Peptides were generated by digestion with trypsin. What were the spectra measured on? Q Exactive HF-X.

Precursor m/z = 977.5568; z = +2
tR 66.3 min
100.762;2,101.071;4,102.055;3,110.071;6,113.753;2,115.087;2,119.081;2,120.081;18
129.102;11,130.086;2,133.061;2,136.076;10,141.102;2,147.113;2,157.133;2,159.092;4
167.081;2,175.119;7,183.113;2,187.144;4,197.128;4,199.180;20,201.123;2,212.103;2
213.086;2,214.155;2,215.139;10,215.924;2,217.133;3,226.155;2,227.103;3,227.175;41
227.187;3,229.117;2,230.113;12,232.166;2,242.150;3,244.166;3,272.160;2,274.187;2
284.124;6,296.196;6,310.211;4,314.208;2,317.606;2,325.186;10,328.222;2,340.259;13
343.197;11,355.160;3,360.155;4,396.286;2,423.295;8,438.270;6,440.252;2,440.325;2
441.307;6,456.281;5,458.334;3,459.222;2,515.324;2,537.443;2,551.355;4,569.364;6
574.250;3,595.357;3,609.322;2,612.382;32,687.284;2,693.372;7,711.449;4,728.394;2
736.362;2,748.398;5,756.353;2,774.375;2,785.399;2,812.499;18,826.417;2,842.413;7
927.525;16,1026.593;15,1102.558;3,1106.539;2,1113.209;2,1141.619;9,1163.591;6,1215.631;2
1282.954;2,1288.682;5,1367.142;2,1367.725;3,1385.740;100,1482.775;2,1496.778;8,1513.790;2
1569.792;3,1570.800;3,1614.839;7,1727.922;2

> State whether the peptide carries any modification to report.
No, none to report.

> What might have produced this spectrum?
1) LILTQPFDVDTVPQLVR (prob. 99%)

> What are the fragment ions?
- 101.071: imm Q
- 120.081: imm F
- 175.119: y1
- 183.113: internal TV-H2O
- 187.144: internal LT-CO
- 197.128: internal VP
- 199.180: a2
- 201.123: internal TV
- 212.103: internal TQ-H2O
- 214.155: internal QL-CO
- 215.139: internal LT
- 227.175: b2
- 230.113: internal TQ
- 242.150: internal QL
- 274.187: y2
- 310.211: internal ILT-H2O
- 325.186: internal VPQ
- 328.222: internal ILT
- 340.259: b3
- 343.197: internal LTQ
- 360.155: internal PFD
- 423.295: b4-H2O
- 438.270: internal VPQL
- 440.252: internal LTQP
- 441.307: b4
- 456.281: internal ILTQ
- 459.222: internal PFDV
- 515.324: y4
- 551.355: b5-H2O
- 569.364: b5
- 574.250: internal PFDVD
- 595.357: y5-NH3
- 612.382: y5
- 693.372: y12 2+
- 711.449: y6
- 748.398: y13-H2O 2+
- 812.499: y7
- 927.525: y8
- 1026.593: y9
- 1141.619: y10
- 1288.682: y11
- 1367.725: y12-H2O
- 1385.740: y12
- 1496.778: y13-NH3
- 1513.790: y13
- 1614.839: y14
- 1727.922: y15